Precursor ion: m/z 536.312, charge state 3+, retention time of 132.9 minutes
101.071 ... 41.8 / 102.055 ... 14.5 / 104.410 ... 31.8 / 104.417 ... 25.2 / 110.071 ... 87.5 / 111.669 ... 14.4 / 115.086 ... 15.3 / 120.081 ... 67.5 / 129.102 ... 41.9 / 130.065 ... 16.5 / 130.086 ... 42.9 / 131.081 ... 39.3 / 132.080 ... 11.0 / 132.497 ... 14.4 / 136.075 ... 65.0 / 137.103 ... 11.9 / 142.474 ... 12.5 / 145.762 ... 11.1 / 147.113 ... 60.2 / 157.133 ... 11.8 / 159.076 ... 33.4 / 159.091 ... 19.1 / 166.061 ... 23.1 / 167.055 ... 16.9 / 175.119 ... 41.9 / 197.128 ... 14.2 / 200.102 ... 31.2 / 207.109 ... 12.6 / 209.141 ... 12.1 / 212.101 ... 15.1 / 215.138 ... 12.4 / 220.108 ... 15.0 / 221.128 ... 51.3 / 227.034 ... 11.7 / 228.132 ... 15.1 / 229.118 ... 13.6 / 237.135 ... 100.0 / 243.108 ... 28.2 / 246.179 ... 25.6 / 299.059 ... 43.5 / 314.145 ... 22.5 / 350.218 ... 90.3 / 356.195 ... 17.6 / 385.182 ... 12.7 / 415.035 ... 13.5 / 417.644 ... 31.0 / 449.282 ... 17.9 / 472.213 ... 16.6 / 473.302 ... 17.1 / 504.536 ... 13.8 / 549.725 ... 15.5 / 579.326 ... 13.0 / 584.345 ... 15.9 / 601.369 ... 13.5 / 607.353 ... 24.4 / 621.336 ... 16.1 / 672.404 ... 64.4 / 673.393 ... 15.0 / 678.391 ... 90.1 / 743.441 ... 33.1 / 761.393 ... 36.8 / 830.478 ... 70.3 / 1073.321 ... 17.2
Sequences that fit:
1. VHIVTGAVSAAQNIVK | 99%
Modifications: none
Calculated monoisotopic mass: 1605.9202 Da
Intensity explained: 57%
Bond coverage: 12 of 15
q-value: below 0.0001
Measured neutral mass: 1605.914 Da
Order taken from the database: V1-H2, T5-G6, N13-I14
Fragment matches: 101.071 immonium Q, 110.071 immonium H, 129.102 y_1-H2O, 130.086 y_1-NH3, 131.081 int TG-CO, 147.113 y_1, 159.076 int TG, 200.102 int AQ, 209.141 a_2, 228.132 int NI, 237.135 b_2, 243.108 int QN, 246.179 y_2, 314.145 int AQN, 350.218 b_3, 356.195 int QNI, 385.182 int AAQN, 449.282 b_4, 473.302 y_4, 584.345 y_5-NH3, 601.369 y_5, 607.353 b_6, 672.404 y_6, 678.391 b_7, 743.441 y_7, 830.478 y_8

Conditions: The sample originates from Bordetella bronchiseptica. Recorded for this sample: material: cells; medium: Stainer-Scholte medium. Protease: trypsin. Run on Q Exactive.